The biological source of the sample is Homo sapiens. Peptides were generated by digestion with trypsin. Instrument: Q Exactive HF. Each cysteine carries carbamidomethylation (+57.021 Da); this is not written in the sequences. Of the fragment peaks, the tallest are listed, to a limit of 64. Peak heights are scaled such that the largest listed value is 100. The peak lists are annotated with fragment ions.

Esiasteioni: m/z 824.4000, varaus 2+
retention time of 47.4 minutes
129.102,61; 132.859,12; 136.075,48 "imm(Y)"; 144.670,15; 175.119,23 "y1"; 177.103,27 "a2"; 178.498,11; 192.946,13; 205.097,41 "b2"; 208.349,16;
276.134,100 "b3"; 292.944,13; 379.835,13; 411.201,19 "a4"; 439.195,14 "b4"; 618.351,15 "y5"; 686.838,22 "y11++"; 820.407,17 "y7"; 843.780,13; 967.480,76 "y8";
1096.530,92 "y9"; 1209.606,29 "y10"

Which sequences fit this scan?
1) GFAYIEFSDKESVR (90%)

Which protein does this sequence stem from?
Polyadenylate-binding protein 2 (PABPN1, Q86U42), residues 214 to 227 (shared; other genes: 1).

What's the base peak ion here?
The peak at m/z 276.134 is b3: the first 3 residues (GFA), charge 1+.

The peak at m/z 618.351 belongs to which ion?
Identity of m/z 618.351: y5 - the last 5 residues (KESVR), charge 1+.